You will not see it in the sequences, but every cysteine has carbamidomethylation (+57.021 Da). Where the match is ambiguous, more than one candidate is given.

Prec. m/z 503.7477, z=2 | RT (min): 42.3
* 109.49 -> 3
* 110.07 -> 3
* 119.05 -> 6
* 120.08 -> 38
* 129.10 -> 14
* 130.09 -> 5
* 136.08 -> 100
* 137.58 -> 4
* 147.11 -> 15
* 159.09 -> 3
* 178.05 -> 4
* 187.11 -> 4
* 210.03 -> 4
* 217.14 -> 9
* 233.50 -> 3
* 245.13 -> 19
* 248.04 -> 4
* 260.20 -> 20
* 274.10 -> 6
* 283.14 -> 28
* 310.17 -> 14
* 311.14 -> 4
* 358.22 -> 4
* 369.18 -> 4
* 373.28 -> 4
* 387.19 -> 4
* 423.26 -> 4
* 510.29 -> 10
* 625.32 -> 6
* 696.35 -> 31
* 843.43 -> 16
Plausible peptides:
  YFADSLYK: 99%
PTMs: none
Elemental formula: C49H67N9O14
Calculated mass: 1005.4807 Da
Precursor mass error: +0.1 ppm
Explained intensity: 74%
Cleavages seen: 7 of 7
Observed mass: 1005.481 Da
Peptide ends: one end was not made by the enzyme
Explained peaks: 136.08 = Y immonium, 120.08 = F immonium, 696.35 = y6, 283.14 = a2, 843.43 = y7, 147.11 = y1, 129.10 = y1-H2O, 310.17 = y2, 510.29 = y4, 274.10 = int. ADS, 625.32 = y5, 130.09 = y1-NH3, 423.26 = y3, 311.14 = b2

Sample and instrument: Protease used: trypsin. The spectra come from Q Exactive, and fragmentation was by HCD.